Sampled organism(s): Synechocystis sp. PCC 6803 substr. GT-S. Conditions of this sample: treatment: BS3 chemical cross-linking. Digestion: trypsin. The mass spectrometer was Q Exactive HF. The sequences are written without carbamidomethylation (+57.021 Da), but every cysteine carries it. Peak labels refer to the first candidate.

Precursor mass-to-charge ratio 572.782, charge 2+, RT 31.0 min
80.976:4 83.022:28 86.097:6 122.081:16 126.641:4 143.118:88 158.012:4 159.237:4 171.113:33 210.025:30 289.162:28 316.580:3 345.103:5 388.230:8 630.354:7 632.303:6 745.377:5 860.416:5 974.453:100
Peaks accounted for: [(974.45, "y10"), (143.12, "a2"), (171.11, "b2"), (289.16, "y3"), (388.23, "y4"), (630.35, "y6"), (86.10, "imm. L/I"), (860.42, "y8"), (745.38, "y7"), (345.10, "int. GGDD")]
Best match: AVGGDDELVGGR
Conf.: 99%
Competing matches: none
Modifications: none
Calculated mass: 1143.5520 Da
Bond coverage: 6 of 11
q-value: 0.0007
From protein: S-layer protein (sll1951, P73817)
Observed mass: 1143.549 Da
Order not shown by the fragments: A1-V2, E7-L8, G10-R12